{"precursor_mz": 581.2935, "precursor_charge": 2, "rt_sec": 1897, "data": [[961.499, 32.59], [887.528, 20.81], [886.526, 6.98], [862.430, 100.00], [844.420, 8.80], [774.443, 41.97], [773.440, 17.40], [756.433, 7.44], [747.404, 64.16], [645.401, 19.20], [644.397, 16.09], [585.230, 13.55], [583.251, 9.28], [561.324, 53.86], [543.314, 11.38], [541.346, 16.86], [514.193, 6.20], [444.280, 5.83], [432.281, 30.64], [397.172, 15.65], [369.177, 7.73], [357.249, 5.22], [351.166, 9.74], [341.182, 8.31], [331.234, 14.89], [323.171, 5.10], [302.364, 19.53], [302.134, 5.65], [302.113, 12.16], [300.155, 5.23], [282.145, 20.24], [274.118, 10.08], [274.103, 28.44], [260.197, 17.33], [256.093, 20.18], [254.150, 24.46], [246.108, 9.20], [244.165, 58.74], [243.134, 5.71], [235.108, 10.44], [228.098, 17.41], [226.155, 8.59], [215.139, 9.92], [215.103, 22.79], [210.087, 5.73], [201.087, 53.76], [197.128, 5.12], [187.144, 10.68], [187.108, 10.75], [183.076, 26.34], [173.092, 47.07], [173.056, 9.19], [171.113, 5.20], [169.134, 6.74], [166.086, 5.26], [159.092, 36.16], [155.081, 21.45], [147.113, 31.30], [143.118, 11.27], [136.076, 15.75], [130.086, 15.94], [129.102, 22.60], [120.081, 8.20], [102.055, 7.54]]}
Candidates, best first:
1. EAVDWETALK, probability 0.99
Chemical formula: C52H80N12O18; Calculated monoisotopic mass: 1160.5714 Da; Mass error: +0.9 ppm; Bonds covered: 8 of 9; Neutral mass: 1160.572 Da
What each peak is:
m/z 147.11: y1
m/z 260.20: y2
m/z 331.23: y3
m/z 432.28: y4
m/z 561.32: y5
m/z 747.40: y6
m/z 862.43: y7
m/z 961.50: y8
m/z 201.09: b2
m/z 300.16: b3
m/z 129.10: y1-H2O
m/z 130.09: y1-NH3
m/z 543.31: y5-H2O
m/z 844.42: y7-H2O
m/z 183.08: b2-H2O
m/z 282.15: b3-H2O
m/z 397.17: b4-H2O
m/z 583.25: b5-H2O
m/z 102.06: a1
m/z 173.09: a2
m/z 143.12: internal-AV-CO
m/z 171.11: internal-AV
m/z 187.11: internal-VD-CO
m/z 215.10: internal-VD
m/z 274.12: internal-DW-CO
m/z 302.11: internal-DW
m/z 302.13: internal-ETA
m/z 159.09: imm W

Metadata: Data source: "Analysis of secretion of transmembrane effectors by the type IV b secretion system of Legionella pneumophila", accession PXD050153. Sample origin: Legionella pneumophila. The protein sample was treated with trypsin for digestion. Instrument: Q Exactive (fragmentation by HCD).